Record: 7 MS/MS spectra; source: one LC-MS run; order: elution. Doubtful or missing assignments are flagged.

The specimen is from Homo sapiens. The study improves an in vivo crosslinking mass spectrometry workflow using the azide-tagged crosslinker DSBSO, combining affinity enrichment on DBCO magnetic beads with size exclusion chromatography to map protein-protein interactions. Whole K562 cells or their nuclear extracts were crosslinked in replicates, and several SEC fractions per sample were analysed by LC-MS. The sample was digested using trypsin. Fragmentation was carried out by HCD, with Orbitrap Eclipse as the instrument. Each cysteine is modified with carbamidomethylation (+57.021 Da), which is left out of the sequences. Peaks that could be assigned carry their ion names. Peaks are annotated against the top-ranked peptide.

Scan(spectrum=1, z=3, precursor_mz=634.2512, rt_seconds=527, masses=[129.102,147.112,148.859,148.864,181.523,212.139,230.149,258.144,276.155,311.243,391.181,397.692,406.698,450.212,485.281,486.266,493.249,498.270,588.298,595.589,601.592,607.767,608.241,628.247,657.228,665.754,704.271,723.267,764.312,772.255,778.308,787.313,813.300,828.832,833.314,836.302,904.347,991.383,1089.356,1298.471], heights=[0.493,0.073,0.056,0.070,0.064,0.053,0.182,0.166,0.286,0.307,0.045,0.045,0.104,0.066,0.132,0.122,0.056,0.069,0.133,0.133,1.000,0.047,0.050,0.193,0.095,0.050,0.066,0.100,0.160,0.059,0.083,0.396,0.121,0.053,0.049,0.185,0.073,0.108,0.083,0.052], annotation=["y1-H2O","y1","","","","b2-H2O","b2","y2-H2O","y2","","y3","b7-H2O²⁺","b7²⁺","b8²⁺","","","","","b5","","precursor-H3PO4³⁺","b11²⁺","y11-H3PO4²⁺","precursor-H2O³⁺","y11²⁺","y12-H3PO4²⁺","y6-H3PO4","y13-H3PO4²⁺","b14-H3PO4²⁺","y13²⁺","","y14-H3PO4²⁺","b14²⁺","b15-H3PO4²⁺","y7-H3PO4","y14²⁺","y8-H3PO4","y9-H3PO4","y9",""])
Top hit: TKKDDSHSAEDS[Phospho]EDEK (prob. 98%)
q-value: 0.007
Precursor neutral mass: 1899.732 Da
Order taken from the database: T1-K2, S6-H7, A9-D11, S12-E13

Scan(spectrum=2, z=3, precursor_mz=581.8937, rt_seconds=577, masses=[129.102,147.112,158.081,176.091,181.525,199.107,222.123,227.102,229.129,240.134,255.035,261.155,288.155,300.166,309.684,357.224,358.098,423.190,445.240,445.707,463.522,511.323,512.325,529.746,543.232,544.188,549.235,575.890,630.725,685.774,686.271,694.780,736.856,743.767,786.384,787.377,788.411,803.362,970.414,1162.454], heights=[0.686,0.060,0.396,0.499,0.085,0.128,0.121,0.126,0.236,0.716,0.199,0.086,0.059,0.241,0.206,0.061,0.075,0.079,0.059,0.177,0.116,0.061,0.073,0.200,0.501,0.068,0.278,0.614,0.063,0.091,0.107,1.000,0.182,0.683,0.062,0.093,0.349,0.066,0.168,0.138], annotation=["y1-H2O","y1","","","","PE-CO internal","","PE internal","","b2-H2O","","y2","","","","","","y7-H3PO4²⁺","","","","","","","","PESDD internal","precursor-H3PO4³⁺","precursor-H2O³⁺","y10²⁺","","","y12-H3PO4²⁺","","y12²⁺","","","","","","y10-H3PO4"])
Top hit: Q[Deamidated]KPESDDDS[Phospho]DRENK (prob. 75%)
Precursor neutral mass: 1742.659 Da

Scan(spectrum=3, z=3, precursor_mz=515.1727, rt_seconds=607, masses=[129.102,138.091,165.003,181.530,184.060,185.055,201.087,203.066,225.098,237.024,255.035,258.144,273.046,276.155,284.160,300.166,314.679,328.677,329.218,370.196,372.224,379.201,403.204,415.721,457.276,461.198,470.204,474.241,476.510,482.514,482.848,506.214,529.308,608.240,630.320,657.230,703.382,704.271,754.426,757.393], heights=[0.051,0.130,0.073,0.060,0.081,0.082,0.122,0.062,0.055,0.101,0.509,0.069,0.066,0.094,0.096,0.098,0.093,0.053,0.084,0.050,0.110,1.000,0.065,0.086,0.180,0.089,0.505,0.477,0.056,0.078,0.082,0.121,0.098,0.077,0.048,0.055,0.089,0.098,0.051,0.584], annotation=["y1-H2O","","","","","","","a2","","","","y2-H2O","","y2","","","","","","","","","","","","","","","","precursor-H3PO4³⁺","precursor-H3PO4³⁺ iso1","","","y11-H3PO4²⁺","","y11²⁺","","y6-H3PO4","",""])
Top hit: DDSHSAEDS[Phospho]EDEK (prob. 60%); or DDSHS[Phospho]AEDSEDEK (prob. 10%); or DDS[Phospho]HSAEDSEDEK (prob. 5%)
Localization is not certain.
Precursor neutral mass: 1542.496 Da

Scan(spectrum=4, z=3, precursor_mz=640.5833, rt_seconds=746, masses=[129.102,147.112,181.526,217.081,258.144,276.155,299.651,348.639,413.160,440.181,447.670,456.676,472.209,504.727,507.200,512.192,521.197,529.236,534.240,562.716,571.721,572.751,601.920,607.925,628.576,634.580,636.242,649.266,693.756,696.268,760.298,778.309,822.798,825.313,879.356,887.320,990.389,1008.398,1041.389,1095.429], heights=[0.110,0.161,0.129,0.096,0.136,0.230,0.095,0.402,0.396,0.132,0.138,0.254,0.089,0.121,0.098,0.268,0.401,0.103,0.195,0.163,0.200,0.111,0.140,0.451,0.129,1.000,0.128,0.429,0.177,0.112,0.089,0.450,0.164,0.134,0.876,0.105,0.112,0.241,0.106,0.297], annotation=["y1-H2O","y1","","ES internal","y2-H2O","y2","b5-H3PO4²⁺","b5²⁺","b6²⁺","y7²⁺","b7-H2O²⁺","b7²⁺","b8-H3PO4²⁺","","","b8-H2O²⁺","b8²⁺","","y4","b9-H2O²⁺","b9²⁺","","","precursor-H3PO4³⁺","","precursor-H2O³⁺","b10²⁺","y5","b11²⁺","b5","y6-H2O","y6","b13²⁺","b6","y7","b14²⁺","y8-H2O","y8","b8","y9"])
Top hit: KRS[Phospho]EDESETEDEEEK (prob. 98%)
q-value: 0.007
Precursor neutral mass: 1918.728 Da
Order taken from the database: K1-D5

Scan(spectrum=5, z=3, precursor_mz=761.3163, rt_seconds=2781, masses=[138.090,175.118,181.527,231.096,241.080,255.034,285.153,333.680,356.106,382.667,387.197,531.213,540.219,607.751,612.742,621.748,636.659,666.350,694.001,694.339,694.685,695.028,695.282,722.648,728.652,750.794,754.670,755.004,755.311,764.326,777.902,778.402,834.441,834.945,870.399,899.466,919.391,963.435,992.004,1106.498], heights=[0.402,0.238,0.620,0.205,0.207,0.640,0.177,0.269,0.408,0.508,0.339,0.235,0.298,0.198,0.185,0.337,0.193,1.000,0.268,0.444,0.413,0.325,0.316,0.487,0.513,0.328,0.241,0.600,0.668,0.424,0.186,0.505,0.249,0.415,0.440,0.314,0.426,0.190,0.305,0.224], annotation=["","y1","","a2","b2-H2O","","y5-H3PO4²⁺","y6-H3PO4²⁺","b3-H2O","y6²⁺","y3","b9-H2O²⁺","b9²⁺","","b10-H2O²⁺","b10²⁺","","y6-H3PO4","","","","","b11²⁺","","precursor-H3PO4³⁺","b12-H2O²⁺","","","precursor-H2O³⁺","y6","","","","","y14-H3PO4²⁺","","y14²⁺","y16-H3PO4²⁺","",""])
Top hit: EEDAPHREDYFEPIS[Phospho]PDR (prob. 95%)
Precursor neutral mass: 2280.927 Da
Order taken from the database: E1-A4, P5-D9, P13-S15, P16-D17

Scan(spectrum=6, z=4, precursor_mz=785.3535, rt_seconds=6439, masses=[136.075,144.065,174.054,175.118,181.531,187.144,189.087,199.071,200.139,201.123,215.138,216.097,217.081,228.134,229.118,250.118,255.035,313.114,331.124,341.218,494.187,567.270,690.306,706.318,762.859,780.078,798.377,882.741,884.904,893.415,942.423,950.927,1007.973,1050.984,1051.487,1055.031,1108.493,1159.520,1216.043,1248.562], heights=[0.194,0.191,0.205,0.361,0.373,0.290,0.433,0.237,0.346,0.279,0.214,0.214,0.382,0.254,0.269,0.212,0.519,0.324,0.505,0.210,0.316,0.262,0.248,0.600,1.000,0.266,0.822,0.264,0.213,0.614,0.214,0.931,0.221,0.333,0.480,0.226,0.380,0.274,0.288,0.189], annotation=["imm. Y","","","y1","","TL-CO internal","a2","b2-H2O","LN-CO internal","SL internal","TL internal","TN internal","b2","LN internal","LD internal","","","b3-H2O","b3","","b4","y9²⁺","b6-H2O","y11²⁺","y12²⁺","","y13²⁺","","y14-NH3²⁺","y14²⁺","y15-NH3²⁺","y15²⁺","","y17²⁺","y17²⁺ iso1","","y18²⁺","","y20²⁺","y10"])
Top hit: DTNYTLNTDSLDW[Trp->Kynurenin]ALYDHLM[Oxidation]DFLADR (prob. 90%)
Precursor neutral mass: 3137.385 Da
Order taken from the database: D1-T2, T5-L6, N7-T8, S10-L11, H18-D25

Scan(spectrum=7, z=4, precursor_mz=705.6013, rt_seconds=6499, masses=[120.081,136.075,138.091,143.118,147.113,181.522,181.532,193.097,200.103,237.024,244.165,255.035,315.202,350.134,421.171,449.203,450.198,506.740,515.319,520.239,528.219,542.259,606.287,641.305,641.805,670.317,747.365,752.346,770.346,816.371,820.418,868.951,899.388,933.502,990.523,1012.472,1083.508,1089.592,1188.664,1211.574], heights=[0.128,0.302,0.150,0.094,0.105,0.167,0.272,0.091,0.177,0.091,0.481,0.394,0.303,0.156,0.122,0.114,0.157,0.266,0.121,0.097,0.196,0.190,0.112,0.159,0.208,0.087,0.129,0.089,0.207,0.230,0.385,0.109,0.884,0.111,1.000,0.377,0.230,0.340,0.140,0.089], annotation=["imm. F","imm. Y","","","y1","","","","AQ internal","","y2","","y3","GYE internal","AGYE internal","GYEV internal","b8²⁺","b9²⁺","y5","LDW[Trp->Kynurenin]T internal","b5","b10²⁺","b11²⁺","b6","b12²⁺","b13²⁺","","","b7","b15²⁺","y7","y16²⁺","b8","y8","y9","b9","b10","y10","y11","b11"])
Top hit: DGHFALEELAQAGYEVVGLDW[Trp->Kynurenin]TVAPK (prob. 85%)
Precursor neutral mass: 2818.376 Da
Order taken from the database: D1-A5, Y14-E15, D20-W21, T22-V23